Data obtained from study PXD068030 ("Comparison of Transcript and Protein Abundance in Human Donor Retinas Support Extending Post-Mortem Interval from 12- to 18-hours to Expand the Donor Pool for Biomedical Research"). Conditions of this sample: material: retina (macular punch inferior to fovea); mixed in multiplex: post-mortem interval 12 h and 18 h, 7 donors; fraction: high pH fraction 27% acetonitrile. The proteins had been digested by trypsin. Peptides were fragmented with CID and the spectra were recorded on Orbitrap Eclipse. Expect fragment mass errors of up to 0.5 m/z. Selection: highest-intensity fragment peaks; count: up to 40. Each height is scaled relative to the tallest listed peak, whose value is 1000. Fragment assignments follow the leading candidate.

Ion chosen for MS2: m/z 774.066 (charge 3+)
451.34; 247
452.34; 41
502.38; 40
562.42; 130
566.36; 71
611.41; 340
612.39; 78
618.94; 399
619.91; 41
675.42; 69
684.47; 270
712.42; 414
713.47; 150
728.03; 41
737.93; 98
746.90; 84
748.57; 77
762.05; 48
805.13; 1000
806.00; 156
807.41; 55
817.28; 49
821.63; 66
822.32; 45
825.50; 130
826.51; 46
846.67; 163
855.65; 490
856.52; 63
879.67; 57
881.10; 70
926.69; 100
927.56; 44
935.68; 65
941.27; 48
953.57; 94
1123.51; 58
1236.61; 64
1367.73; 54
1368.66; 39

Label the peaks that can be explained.
mz,ion
451.34,y1
611.41,y2
712.42,y3
825.50,y4
953.57,y5
675.42,b4
822.32,b5
1123.51,b8
562.42,b8++
1236.61,b9
618.94,b9++
1367.73,b10
684.47,b10++
748.57,b11++
805.13,b12++
855.65,b13++
807.41,y4-H2O
846.67,b13-H2O++
926.69,b14-H2O++
452.34,y1 isotope
612.39,y2 isotope
713.47,y3 isotope
826.51,y4 isotope
1368.66,b10 isotope

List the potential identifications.
1. [TMTpro]-SSPVM[Oxidation]EGDLMQLTC[Carbamidomethyl]K[TMTpro], 0.98

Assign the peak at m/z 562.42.
Peak at m/z 562.42, assigned b8++: the first 8 residues (SSPVMEGD), charge 2+.

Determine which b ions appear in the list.
b4, b5, b8, b9, b10, b11, b12 and b13.

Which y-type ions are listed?
y1, y2, y3, y4 and y5.

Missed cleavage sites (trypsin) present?
Missed sites: 0.